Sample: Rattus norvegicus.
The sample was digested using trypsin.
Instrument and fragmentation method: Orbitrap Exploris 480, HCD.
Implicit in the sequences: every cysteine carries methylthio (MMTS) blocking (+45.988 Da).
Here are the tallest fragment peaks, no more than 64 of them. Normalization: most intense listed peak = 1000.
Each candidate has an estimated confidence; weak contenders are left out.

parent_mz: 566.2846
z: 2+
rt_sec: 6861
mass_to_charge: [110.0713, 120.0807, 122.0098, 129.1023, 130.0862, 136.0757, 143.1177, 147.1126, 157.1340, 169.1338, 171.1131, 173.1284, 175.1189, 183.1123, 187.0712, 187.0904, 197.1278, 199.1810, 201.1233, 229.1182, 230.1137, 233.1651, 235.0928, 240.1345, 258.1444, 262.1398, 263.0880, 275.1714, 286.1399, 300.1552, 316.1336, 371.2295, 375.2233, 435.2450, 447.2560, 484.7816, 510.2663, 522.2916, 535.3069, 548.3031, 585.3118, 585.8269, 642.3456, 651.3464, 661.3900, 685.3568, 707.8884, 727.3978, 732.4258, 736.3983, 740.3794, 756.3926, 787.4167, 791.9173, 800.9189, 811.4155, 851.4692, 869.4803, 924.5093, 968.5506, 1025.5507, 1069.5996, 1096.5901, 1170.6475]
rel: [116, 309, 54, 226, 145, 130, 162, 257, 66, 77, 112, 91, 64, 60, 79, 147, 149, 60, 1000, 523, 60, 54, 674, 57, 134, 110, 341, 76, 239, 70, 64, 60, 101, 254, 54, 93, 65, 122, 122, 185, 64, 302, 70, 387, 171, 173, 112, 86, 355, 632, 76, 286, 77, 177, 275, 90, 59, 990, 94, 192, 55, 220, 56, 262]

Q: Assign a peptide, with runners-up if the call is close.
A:
1. CLLAYFLDK, 99%

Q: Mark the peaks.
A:
y1	147.1126
y2	262.1398
y3	375.2233
y4	522.2916
y5	685.3568
y6	756.3926
y7	869.4803
y7²⁺	435.2450
b2	263.0880
y1-H2O	129.1023
y1-NH3	130.0862
y7-H2O	851.4692
a1	122.0098
a2	235.0928
imm(F)	120.0807
imm(Y)	136.0757

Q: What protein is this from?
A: 6-phosphofructo-2-kinase/fructose-2,6-bisphosphatase 1 (Pfkfb1, P07953), residues 399 to 407 (not unique: other genes encoding it, 4).

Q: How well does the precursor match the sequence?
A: The calculated m/z equals 566.2825; accordingly, the error equals +3.7 ppm.